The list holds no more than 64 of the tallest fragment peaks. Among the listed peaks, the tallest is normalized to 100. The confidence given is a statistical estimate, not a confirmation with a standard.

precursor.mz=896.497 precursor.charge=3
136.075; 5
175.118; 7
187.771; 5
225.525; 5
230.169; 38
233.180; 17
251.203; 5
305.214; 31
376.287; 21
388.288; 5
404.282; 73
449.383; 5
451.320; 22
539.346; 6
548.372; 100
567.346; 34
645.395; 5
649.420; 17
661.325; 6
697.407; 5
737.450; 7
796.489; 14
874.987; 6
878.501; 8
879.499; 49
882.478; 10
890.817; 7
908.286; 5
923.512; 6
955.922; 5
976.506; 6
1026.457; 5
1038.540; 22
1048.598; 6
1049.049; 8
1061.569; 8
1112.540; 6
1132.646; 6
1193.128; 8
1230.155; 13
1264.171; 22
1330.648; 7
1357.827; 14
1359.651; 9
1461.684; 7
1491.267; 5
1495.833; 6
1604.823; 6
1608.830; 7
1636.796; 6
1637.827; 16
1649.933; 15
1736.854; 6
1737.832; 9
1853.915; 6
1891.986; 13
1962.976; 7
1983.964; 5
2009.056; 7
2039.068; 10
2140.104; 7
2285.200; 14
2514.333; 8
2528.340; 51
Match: [TMTpro]-VYIGGEDYEK[TMTpro]EFTPK[TMTpro]
Confidence: 0.99
Close rivals: -
Modified residues: a TMTpro tag on the N-terminus, a TMTpro tag on K10 and a TMTpro tag on K15 | Elemental formula: C106[13C]21H194N20[15N]6O36 | Explained intensity: 49% | Bonds covered: 10 of 14 | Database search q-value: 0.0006 | From protein: Indolethylamine N-methyltransferase (Inmt, P40936) | Protein positions: 5-19 | Organism: Mus musculus | Order not shown by the fragments: I3-G4, G5-E6, Y8-E9, K10-E11
Peak labels:
548.372,y2
404.282,b1
567.346,b2
305.214,whole tag
1038.540,b7
451.320,y1
376.287,a1
649.420,y3
1649.933,y8
796.489,y4
1357.827,y6
1891.986,b11
2039.068,b12
737.450,b4
890.817,precursor-NH3+++
2140.104,b13
1330.648,b9
539.346,a2
923.512,b6
136.075,imm. Y

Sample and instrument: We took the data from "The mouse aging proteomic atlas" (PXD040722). This one is from Mus musculus. The proteins were cleaved with trypsin. MS used: Orbitrap Fusion Lumos.